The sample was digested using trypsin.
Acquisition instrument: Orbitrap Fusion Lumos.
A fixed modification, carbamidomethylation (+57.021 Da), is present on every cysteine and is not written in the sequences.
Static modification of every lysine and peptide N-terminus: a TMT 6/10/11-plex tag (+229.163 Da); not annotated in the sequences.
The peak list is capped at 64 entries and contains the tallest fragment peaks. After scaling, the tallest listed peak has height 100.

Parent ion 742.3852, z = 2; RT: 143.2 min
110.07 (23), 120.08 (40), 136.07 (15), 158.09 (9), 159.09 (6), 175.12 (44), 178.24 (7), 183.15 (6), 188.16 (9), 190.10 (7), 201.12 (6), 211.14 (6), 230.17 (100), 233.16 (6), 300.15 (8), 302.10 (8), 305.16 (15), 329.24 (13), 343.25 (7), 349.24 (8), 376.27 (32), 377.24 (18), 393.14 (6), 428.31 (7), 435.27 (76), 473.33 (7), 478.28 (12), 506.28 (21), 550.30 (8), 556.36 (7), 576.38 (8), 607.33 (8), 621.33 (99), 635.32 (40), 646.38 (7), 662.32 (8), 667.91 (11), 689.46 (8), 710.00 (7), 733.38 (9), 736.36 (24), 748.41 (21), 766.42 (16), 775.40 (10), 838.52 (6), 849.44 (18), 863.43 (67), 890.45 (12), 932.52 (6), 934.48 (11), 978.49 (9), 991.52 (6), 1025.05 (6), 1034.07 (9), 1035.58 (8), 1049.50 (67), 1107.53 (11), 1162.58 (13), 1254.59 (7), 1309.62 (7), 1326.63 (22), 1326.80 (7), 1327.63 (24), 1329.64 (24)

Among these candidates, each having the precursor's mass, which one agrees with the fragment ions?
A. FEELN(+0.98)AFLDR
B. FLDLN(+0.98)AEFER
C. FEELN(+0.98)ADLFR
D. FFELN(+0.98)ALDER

Option C.

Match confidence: 99%
Fragment matches:
| m/z | ion |
|---|---|
| 120.08 | imm(F) |
| 158.09 | y1-NH3 |
| 175.12 | y1 |
| 230.17 | whole tag |
| 300.15 | internal-LN(+0.98)A |
| 302.10 | internal-N(+0.98)AD |
| 305.16 | y2-NH3 |
| 349.24 | a1 |
| 377.24 | b1 |
| 435.27 | y3 |
| 478.28 | a2 |
| 506.28 | b2 |
| 550.30 | y4 |
| 607.33 | a3 |
| 621.33 | y5 |
| 635.32 | b3 |
| 733.38 | p-H2O^2+ |
| 736.36 | y6 |
| 748.41 | b4 |
| 849.44 | y7 |
| 863.43 | b5 |
| 934.48 | b6 |
| 978.49 | y8 |
| 1049.50 | b7 |
| 1107.53 | y9 |
| 1162.58 | b8 |